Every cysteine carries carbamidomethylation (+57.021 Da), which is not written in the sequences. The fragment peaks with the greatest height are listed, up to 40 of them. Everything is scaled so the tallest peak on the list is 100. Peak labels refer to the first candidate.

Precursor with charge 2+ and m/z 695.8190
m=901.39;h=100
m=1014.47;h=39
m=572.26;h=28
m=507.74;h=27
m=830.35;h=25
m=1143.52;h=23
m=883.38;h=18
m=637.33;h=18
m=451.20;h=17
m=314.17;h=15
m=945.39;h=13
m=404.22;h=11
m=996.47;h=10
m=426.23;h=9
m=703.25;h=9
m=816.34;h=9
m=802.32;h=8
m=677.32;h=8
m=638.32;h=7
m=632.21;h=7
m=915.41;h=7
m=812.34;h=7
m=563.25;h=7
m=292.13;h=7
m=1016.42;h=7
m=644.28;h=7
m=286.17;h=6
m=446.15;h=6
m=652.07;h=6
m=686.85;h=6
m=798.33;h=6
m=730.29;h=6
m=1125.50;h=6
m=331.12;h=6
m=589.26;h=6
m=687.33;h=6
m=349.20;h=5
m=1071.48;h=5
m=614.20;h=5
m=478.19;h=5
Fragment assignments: b9 (901.39), b10 (1014.47), b8 (830.35), b11 (1143.52), b9-H2O (883.38), internal-EAL (314.17), b10-H2O (996.47), b8-H2O (812.34), b6 (644.28), b3 (286.17), internal-SQDD (446.15), b11-H2O (1125.50), internal-SQD (331.12)
Best candidate: VVSQDDGEALEAAS
Posterior probability: 0.90
PTMs: none
Molecular formula: C56H91N15O26
Monoisotopic mass: 1389.6260 Da
Precursor mass error: -1.8 ppm
Intensity explained: 51%
Source protein: DNA-binding reponse regulator HsfA (hsfA, Q1D1F9)
Position in protein: 472-485
Measured neutral mass: 1389.623 Da

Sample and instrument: organism=Myxococcus xanthus DK 1622. Experimental condition: strain: DK1622 background; material: cells. For digestion, trypsin was used. Instrument: Orbitrap Exploris 480, HCD.